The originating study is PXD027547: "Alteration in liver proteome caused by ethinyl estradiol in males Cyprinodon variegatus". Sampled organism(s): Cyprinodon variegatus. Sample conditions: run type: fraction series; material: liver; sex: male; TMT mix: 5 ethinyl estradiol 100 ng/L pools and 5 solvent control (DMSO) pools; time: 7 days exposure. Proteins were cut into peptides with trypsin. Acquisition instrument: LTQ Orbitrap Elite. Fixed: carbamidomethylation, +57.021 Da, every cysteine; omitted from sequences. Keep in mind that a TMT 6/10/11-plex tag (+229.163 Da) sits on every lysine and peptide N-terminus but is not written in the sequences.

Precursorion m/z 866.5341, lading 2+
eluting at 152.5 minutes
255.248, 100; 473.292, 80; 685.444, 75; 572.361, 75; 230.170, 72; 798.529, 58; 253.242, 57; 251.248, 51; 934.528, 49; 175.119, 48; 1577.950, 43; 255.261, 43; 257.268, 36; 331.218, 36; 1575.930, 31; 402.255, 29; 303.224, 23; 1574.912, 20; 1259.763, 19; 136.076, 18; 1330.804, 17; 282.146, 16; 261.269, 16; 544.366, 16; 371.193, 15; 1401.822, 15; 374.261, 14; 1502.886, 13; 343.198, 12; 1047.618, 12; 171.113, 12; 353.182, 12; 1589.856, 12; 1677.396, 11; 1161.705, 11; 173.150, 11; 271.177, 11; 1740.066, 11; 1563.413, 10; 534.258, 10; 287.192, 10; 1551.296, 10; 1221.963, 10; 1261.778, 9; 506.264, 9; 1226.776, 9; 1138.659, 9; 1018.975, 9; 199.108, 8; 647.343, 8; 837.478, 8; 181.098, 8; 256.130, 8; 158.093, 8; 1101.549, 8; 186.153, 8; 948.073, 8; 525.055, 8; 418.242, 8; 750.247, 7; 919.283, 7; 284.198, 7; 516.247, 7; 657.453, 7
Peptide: TAAVLLPTTAYILR [confident, 99%]
PTMs: only the fixed ones | Formula: C78[13C]4H139N18[15N]O21 | Matched intensity: 52% | Backbone bonds with an ion: 8 of 13 | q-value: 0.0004 | From protein: Probable imidazolonepropionase (A0A3Q2FY18) | Location: 273-286 | Organism: Cyprinodon variegatus
Fragment ions: 175.12 is y1 | 837.48 is y7 | 934.53 is y8 | 1047.62 is y9 | 1259.76 is y11 | 1330.80 is y12 | 331.22 is b1 | 402.26 is b2 | 473.29 is b3 | 572.36 is b4 | 685.44 is b5 | 798.53 is b6 | 158.09 is y1-NH3 | 271.18 is y2-NH3 | 303.22 is a1 | 374.26 is a2 | 544.37 is a4 | 657.45 is a5 | 171.11 is internal AV | 181.10 is internal PT-H2O | 199.11 is internal PT | 284.20 is internal AVL | 371.19 is internal PTTA | 534.26 is internal PTTAY | 647.34 is internal PTTAYI | 136.08 is immonium Y | 230.17 is whole tag